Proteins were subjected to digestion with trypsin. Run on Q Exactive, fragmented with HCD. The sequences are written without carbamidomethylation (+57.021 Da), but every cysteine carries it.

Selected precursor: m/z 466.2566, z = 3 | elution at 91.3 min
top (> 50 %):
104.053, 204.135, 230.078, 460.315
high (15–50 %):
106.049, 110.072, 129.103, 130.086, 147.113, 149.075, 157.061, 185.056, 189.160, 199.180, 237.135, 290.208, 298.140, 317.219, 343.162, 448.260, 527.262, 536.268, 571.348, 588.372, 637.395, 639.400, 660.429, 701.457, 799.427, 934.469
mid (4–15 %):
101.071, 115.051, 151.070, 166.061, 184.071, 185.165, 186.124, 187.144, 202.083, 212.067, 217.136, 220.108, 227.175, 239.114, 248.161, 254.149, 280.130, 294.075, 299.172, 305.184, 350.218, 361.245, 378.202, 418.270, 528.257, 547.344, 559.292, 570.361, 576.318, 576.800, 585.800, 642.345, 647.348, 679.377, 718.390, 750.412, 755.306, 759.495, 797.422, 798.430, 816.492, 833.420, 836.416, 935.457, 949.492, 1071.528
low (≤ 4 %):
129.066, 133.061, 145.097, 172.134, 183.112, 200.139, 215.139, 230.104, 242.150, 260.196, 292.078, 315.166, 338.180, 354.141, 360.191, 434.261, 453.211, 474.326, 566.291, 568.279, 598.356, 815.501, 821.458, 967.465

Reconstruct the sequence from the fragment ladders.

The neutral mass is 1395.748 Da for the 3+ precursor at m/z 466.2566.

From the C-terminus, the y series, with water plus one proton (19.018) as its origin:
y1 147.113: +128.095 = K
y2 204.135: +57.022 = G
y3 317.219: +113.084 = L/I
y4 448.260: +131.041 = M
y5 576.318: +128.058 = Q
y6 647.348: +71.030 = A
y7 718.390: +71.042 = A
y8 833.420: +115.030 = D
y9 934.469: +101.049 = T
y10 1071.528: +137.059 = H
From: last y ion; to: whole peptide (MH+); difference: 325.23 = an open gap

b series | from N-terminus | start H+ (1.007):
b2 227.175: +226.168 = a gap consistent with L/I + L/I
b ion 679.377: +452.202 = an open gap
b ion 750.412: +71.035 = A
b ion 821.458: +71.046 = A

b 227.175 plus y 1071.528 differs from the neutral mass plus two protons by 99.06 = V

So far the sequence reads [226.168 Da]VHTDAAQMLGK, with masses in place of the unread parts. Any L could be I.

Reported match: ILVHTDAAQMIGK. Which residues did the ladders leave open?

226.168: IL, 226.168 by calculation
The peptide's calculated mass is 1395.754 Da.

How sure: 0.99
Interpreted peaks: 104.053 = imm M, 204.135 = y2, 536.268 = y10++, 199.180 = a2, 147.113 = y1, 934.469 = y9, 110.072 = imm H, 129.103 = y1-H2O, 130.086 = y1-NH3, 527.262 = y10-H2O++, 317.219 = y3, 448.260 = y4, 750.412 = b7, 350.218 = int. LVH, 833.420 = y8, 576.800 = y11-H2O++, 101.071 = imm Q, 227.175 = b2, 642.345 = y12++, 186.124 = y2-H2O, 585.800 = y11++, 559.292 = y5-NH3, 576.318 = y5, 1071.528 = y10, 679.377 = b6, 718.390 = y7, 647.348 = y6, 821.458 = b8, 453.211 = int. VHTD, 354.141 = int. HTD